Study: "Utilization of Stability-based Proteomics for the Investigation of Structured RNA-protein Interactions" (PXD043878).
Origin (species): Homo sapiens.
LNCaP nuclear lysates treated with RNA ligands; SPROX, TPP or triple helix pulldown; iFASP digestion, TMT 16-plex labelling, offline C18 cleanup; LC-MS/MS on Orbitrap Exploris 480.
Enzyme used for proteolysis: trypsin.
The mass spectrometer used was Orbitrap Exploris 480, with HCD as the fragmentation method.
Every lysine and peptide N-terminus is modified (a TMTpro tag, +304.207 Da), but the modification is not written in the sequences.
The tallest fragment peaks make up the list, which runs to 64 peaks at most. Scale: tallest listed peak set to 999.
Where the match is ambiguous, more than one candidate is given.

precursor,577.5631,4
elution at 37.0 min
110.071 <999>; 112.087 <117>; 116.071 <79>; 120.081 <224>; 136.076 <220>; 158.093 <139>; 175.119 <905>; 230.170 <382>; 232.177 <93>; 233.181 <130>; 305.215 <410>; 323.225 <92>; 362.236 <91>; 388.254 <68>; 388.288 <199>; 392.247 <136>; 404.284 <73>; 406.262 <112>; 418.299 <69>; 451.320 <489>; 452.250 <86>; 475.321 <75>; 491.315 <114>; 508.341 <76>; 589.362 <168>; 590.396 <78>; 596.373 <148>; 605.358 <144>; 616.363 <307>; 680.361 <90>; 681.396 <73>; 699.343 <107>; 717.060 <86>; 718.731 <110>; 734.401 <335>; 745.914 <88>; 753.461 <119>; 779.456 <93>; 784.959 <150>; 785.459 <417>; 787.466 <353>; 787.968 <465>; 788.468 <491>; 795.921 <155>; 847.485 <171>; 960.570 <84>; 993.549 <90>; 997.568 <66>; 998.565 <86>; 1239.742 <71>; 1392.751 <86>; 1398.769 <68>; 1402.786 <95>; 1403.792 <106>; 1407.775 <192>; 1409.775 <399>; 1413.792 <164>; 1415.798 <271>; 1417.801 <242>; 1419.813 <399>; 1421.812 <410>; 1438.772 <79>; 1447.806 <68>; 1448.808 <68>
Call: M[Oxidation]LDHEYTTKEIFR
Estimated confidence: fairly high
Alternatives: none
Chemical formula: C91[13C]14H165N21[15N]4O30S | Monoisotopic mass: 2306.2226 Da | Precursor mass error: +0.3 ppm | Bonds covered: 5 of 12 | Protein match: DNA topoisomerase 1 (TOP1, P11387) | Species: Homo sapiens | Measured neutral mass: 2306.223 Da
What each peak is:
110.071 <999> imm. H; 112.087 <117> imm. R-NH3; 116.071 <79> unknown; 120.081 <224> imm. F; 136.076 <220> imm. Y; 158.093 <139> y1-NH3; 175.119 <905> y1; 230.170 <382> unknown; 232.177 <93> unknown; 233.181 <130> unknown; 305.215 <410> cleaved tag; 323.225 <92> unknown; 362.236 <91> unknown; 388.254 <68> unknown; 388.288 <199> unknown; 392.247 <136> unknown; 404.284 <73> unknown; 406.262 <112> unknown; 418.299 <69> unknown; 451.320 <489> unknown; 452.250 <86> b1; 475.321 <75> unknown; 491.315 <114> unknown; 508.341 <76> unknown; 589.362 <168> unknown; 590.396 <78> unknown; 596.373 <148> unknown; 605.358 <144> unknown; 616.363 <307> b3-CH4SO; 680.361 <90> b3; 681.396 <73> y8++; 699.343 <107> unknown; 717.060 <86> unknown; 718.731 <110> unknown; 734.401 <335> unknown; 745.914 <88> y9++; 753.461 <119> unknown; 779.456 <93> unknown; 784.959 <150> unknown; 785.459 <417> unknown; 787.466 <353> unknown; 787.968 <465> unknown; 788.468 <491> unknown; 795.921 <155> unknown; 847.485 <171> unknown; 960.570 <84> unknown; 993.549 <90> unknown; 997.568 <66> unknown; 998.565 <86> unknown; 1239.742 <71> unknown; 1392.751 <86> unknown; 1398.769 <68> unknown; 1402.786 <95> unknown; 1403.792 <106> unknown; 1407.775 <192> unknown; 1409.775 <399> unknown; 1413.792 <164> unknown; 1415.798 <271> unknown; 1417.801 <242> unknown; 1419.813 <399> unknown; 1421.812 <410> unknown; 1438.772 <79> unknown; 1447.806 <68> unknown; 1448.808 <68> unknown